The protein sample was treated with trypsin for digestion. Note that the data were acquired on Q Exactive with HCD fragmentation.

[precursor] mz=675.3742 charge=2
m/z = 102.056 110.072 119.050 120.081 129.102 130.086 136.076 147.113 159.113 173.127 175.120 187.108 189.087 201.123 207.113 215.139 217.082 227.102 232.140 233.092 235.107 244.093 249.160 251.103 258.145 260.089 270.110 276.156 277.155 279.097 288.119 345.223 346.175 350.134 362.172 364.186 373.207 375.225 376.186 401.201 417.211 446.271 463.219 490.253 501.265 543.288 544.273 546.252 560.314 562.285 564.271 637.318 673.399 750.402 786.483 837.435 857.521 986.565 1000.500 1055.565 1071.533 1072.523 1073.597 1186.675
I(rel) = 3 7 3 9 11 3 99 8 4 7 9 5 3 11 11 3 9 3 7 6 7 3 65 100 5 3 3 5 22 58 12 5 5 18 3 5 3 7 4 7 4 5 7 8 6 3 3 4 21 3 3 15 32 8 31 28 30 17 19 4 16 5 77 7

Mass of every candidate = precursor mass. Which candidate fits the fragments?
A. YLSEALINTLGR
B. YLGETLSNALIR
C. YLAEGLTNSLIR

Candidate A.

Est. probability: 0.99
Annotation: 136.076 (Imm-Y), 1073.597 (y(10)), 249.160 (a(2)), 673.399 (y(6)), 786.483 (y(7)), 857.521 (y(8)), 277.155 (b(2)), 560.314 (y(5)), 986.565 (y(9)), 288.119 (int. SEA), 201.123 (int. LS), 217.082 (int. SE), 175.120 (y(1)), 401.201 (int. LSEA), 173.127 (int. LS-CO), 1186.675 (y(11)), 232.140 (y(2)), 364.186 (b(3)), 346.175 (b(3)-H2O), 446.271 (y(4)), 345.223 (y(3)), 546.252 (b(5)-H2O), 189.087 (int. SE-CO), 543.288 (y(5)-NH3), 102.056 (Imm-E), 270.110 (int. SEA-H2O), 215.139 (int. TL), 564.271 (b(5))
Apparently also in the isolation window: DYAYSIFDVEK/2 at m/z 675.32, with 147.113 (y(1)), 276.156 (y(2)), 279.097 (b(2)), 350.134 (b(3)), 375.225 (y(3)), 490.253 (y(4)), 637.318 (y(5)), 750.402 (y(6)), 837.435 (y(7)), 1000.500 (y(8)), 1071.533 (y(9))